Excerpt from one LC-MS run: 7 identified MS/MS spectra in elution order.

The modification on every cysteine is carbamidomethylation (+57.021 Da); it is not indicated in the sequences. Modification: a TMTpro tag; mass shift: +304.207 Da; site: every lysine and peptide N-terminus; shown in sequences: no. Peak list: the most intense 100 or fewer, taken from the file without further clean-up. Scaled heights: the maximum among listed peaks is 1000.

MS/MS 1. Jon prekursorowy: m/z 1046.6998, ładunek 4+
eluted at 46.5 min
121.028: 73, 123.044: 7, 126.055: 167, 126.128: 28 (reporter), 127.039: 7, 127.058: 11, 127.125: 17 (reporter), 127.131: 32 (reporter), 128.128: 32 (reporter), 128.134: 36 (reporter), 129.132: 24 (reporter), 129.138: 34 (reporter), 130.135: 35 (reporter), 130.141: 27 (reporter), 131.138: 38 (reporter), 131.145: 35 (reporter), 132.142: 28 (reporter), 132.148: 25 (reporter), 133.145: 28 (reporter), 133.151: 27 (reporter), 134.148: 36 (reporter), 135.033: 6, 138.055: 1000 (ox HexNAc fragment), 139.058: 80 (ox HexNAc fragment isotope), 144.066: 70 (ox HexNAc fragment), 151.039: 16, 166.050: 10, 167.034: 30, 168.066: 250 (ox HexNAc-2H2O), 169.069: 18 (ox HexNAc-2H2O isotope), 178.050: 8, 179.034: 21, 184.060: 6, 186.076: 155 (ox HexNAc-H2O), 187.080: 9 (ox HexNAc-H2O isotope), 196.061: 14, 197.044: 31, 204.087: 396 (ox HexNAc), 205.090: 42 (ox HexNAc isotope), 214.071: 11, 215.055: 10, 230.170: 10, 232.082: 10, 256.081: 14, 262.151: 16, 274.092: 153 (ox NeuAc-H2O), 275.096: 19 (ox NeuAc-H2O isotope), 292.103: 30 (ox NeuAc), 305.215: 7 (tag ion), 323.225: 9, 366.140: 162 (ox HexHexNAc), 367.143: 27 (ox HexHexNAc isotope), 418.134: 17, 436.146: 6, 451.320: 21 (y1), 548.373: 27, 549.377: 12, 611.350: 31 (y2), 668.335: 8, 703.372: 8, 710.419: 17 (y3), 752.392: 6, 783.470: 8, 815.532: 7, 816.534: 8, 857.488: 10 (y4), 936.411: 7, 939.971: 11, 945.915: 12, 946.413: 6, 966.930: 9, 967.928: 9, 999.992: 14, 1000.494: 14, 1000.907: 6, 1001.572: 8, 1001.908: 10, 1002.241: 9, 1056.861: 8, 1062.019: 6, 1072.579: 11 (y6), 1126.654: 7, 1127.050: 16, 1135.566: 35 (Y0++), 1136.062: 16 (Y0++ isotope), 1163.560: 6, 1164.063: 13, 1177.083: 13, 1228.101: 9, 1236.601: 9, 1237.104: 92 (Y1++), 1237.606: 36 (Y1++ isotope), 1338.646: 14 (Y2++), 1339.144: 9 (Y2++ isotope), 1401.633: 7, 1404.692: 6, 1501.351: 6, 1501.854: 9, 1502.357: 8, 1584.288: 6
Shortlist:
#1 TCVSN(HexNAc4Hex5NeuAc1)CTASQFVCK, probability 90%
Precursor error: -5.2 ppm | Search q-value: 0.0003 | Neutral mass: 4182.770 Da

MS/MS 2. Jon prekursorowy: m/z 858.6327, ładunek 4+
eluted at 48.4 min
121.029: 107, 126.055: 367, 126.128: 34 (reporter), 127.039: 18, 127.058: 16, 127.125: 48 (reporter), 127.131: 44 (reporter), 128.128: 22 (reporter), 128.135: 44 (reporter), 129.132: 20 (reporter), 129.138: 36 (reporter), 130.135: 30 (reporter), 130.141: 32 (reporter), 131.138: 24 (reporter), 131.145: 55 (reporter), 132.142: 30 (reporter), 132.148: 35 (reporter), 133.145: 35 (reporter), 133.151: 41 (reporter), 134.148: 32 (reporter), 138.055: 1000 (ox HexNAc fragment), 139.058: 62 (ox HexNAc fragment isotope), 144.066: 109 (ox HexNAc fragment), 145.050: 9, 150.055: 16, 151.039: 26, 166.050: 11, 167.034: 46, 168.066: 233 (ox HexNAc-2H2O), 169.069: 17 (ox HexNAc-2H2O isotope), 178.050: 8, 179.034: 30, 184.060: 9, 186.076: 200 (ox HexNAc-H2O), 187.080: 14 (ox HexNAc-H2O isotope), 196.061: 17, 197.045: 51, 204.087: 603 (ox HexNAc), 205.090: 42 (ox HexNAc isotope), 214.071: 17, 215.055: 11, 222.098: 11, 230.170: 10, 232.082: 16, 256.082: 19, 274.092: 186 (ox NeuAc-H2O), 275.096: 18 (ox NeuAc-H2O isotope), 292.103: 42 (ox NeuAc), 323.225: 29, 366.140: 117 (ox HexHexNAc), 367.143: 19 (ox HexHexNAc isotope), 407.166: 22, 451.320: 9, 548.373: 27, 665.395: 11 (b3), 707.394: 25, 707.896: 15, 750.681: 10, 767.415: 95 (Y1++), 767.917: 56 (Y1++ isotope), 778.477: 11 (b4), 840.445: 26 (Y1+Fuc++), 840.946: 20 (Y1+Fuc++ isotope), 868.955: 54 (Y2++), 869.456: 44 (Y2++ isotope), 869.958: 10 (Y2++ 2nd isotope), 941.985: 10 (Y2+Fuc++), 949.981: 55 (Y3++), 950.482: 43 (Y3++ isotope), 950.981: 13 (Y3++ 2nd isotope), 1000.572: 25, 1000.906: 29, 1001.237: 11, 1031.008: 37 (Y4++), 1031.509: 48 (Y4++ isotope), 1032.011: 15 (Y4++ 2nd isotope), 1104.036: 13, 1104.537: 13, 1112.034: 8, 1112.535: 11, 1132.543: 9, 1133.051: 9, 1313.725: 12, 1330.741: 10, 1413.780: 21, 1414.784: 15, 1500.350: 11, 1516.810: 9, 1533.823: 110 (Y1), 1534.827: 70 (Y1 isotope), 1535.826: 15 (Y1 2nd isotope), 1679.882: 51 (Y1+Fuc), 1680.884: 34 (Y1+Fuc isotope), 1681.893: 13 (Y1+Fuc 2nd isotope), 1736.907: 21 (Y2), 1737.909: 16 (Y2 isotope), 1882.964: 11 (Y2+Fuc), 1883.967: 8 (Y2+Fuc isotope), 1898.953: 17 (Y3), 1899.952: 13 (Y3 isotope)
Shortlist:
#1 NFVITYN(HexNAc5Hex4Fuc1NeuAc1)R, probability 90%
Precursor error: +1.1 ppm | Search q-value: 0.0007 | Neutral mass: 3430.502 Da

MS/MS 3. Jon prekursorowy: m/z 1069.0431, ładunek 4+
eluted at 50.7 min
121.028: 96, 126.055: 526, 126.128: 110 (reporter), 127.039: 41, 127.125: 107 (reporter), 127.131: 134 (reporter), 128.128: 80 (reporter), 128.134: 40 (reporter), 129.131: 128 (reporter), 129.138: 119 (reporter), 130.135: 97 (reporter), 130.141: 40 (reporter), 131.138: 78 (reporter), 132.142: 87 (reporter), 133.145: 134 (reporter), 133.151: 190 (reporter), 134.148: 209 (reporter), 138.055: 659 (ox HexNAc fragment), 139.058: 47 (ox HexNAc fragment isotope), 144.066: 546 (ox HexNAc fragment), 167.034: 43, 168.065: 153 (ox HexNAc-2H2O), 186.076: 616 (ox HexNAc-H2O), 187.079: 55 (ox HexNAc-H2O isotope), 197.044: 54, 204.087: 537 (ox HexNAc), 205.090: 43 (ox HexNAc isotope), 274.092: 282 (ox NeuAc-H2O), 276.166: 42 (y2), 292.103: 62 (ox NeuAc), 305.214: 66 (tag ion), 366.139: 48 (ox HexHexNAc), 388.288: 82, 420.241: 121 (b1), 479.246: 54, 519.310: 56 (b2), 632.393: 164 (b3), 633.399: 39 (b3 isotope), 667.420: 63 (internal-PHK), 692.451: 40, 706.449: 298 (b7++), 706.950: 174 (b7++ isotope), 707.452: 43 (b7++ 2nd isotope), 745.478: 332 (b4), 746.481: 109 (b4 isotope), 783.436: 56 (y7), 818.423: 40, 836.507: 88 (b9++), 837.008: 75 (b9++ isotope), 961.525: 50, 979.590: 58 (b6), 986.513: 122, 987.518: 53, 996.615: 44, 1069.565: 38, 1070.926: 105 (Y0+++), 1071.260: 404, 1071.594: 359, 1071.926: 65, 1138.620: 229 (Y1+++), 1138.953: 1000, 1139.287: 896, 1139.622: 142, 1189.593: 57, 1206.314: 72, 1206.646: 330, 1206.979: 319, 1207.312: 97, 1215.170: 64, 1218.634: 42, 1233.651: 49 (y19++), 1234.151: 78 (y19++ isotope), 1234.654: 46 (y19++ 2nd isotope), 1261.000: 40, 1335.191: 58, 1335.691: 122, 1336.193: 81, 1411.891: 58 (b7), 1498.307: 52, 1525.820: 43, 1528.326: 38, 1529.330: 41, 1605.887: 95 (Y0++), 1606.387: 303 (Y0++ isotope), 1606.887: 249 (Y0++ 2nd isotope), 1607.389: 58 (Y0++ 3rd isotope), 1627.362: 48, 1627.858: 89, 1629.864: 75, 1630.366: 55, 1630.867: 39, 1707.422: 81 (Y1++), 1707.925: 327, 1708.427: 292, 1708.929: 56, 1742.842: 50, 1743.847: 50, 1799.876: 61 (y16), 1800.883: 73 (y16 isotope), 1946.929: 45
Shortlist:
#1 DVLLPHKPYPEVSQSEPAPLETR and O-linked sugar of composition HexNAc3Hex1NeuAc1 (+1062.386 Da), position not fixed by the fragments, probability 90%
Neutral mass: 4272.143 Da

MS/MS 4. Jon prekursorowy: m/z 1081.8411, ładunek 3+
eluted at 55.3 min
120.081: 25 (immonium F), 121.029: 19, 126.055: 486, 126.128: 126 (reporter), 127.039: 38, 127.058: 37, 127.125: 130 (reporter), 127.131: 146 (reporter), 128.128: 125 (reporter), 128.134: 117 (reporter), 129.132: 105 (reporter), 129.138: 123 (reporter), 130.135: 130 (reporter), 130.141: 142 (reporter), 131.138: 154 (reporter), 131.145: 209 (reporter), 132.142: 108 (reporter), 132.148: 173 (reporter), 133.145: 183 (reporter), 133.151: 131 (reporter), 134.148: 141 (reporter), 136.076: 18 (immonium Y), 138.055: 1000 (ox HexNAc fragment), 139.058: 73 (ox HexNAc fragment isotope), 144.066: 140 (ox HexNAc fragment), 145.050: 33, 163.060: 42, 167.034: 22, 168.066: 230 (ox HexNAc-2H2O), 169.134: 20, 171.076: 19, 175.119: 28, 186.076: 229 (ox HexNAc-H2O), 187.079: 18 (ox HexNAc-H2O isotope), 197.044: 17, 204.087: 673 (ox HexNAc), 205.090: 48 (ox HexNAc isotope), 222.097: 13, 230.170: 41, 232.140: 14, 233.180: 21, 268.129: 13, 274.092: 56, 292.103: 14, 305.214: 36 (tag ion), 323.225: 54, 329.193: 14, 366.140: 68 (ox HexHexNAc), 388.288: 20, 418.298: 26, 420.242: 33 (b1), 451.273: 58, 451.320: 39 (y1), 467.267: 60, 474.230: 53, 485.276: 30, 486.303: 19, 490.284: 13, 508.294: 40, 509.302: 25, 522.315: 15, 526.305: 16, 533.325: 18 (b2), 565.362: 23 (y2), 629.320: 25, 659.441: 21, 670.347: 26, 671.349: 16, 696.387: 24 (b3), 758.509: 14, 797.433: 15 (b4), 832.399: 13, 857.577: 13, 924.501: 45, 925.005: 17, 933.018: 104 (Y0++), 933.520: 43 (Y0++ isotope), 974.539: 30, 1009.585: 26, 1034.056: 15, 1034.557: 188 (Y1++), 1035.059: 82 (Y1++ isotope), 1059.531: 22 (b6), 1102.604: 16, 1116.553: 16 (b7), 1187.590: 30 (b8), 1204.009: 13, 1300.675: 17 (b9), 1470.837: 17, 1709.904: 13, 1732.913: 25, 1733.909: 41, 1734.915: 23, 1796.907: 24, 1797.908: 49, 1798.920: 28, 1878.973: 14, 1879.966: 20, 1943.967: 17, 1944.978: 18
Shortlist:
#1 DIYTFDGALNK carrying about 1378 Da of N-glycan of unsettled composition, probability 90%
Neutral mass: 3242.501 Da

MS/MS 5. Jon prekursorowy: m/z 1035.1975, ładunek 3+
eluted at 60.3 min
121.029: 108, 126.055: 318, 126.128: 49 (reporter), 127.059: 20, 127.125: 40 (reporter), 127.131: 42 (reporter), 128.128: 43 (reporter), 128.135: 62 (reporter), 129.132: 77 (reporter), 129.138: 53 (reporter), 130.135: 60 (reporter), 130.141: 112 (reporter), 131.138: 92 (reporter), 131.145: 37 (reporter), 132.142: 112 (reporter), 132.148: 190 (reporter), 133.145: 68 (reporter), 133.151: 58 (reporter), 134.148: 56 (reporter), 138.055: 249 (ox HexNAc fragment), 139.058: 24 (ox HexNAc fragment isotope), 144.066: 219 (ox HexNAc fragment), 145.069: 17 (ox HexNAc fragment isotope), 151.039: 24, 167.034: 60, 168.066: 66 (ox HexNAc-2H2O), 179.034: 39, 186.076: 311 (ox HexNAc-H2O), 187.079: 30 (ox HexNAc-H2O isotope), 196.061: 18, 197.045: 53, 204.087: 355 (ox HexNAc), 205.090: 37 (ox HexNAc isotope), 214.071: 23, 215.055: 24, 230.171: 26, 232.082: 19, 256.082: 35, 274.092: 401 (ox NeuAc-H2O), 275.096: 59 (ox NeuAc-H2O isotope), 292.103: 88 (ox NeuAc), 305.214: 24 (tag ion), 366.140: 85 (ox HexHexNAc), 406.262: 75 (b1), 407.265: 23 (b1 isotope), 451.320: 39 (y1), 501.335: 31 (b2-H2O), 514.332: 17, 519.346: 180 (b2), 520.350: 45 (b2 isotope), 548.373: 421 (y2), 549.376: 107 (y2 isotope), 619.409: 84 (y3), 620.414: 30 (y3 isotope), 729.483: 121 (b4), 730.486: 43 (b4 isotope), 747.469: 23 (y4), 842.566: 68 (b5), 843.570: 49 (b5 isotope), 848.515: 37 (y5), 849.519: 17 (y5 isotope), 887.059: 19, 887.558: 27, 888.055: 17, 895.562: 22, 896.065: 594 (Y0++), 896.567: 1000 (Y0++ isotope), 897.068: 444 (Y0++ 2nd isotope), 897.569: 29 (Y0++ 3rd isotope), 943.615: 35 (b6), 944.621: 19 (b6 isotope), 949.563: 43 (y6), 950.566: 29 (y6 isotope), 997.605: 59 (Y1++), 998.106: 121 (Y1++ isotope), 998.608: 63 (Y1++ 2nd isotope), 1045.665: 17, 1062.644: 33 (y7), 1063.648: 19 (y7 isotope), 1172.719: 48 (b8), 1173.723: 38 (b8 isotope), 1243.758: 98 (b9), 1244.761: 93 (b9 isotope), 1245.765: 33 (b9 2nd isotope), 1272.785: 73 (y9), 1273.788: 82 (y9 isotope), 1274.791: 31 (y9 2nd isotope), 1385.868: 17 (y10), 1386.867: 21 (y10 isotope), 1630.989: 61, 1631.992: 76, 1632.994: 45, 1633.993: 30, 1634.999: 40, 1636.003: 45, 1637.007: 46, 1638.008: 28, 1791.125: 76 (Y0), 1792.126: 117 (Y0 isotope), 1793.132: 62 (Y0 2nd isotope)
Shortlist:
#1 TLPILTTQAPK + O-linked sugar of composition HexNAc2Hex2NeuAc2 (+1312.455 Da) (site open), probability 90%
Neutral mass: 3102.571 Da

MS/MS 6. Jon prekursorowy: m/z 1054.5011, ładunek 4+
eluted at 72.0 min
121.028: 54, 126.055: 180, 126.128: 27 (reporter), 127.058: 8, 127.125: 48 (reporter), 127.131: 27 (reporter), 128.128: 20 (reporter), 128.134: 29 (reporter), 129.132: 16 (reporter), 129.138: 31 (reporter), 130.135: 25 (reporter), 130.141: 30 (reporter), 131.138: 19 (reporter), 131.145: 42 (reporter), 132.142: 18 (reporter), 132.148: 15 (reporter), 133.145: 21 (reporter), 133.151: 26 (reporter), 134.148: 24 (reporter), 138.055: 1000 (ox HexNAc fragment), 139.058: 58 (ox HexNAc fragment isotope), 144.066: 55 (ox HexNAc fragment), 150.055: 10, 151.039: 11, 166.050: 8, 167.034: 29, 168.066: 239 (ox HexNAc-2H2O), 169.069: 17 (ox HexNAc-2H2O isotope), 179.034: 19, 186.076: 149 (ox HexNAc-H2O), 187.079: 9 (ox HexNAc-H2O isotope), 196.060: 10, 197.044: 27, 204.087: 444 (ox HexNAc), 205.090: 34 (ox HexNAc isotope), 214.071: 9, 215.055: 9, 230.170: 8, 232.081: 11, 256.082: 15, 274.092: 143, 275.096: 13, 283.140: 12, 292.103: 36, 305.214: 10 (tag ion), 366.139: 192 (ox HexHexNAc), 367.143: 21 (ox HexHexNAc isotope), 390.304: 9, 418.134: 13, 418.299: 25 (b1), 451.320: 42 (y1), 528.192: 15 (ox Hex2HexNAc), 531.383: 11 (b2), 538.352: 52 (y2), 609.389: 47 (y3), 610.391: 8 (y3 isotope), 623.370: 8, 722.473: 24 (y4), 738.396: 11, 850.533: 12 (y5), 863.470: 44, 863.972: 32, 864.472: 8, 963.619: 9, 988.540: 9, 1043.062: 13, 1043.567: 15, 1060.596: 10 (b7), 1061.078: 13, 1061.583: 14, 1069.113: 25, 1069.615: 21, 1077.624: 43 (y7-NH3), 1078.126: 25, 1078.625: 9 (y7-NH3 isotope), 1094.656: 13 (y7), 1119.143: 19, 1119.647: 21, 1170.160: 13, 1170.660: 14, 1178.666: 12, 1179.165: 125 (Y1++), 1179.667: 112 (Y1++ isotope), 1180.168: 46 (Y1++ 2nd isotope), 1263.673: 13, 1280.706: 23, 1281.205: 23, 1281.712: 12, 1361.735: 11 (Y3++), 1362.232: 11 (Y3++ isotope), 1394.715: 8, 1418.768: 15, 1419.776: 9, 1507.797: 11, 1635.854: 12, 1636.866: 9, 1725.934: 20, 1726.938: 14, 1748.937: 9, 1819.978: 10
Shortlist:
#1 ILNQTADMLQLASK plus an N-glycan near 2061 Da; its composition is open, probability 90%
Neutral mass: 4213.975 Da

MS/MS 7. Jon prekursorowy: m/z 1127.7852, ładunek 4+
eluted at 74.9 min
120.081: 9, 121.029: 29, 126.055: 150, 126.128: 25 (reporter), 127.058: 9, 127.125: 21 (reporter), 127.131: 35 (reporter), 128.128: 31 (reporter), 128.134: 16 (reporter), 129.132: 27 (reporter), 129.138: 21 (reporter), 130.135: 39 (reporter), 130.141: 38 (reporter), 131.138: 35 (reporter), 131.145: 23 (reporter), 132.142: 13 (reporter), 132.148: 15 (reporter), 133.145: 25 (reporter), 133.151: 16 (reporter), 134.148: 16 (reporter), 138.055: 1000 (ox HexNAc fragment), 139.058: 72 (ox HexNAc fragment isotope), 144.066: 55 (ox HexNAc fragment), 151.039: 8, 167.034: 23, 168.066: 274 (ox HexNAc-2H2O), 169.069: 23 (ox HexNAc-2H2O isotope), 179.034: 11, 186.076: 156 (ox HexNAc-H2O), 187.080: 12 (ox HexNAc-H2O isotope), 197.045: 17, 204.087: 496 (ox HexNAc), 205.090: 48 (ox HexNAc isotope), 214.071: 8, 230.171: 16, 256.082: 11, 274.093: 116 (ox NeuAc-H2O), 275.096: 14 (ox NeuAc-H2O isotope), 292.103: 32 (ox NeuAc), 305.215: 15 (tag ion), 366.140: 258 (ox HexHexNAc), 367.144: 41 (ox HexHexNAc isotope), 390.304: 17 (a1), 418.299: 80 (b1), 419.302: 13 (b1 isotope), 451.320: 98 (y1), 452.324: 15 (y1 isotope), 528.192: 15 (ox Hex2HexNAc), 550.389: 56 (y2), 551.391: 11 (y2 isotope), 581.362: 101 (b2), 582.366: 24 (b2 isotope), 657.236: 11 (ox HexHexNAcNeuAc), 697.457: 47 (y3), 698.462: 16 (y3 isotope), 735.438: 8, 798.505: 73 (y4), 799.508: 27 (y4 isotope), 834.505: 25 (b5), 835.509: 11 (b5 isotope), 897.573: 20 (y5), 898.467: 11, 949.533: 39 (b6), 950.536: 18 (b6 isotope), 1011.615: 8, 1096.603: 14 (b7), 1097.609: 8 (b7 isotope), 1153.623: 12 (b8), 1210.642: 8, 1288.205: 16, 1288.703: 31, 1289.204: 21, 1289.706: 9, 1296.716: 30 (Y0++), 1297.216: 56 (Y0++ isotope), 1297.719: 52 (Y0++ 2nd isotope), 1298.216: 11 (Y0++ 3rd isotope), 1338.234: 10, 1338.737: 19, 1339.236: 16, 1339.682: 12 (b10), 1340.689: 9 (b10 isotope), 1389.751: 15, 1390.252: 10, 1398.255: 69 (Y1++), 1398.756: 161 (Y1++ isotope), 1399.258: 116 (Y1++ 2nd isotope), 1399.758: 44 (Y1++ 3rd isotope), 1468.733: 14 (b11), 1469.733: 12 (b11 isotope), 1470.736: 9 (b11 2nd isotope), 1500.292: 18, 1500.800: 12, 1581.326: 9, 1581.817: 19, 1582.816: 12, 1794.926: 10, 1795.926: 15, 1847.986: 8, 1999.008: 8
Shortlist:
#1 IYPGVDFGGEELN(HexNAc4Hex5NeuAc1)VTFVK isolated at M+2, probability 90%
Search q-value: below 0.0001 | Neutral mass: 4507.112 Da (M+2 peak)

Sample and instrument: Species: Homo sapiens. The sample: material: aortic valve leaflet; extract: guanidine HCl extract, glycopeptide enriched (HILIC-Z); multiplexed groups: control valve, noncalcified and calcified regions of diseased valve, pooled reference. Digest: trypsin. Mass spectrometer: Orbitrap Ascend. Fragmentation method: HCD.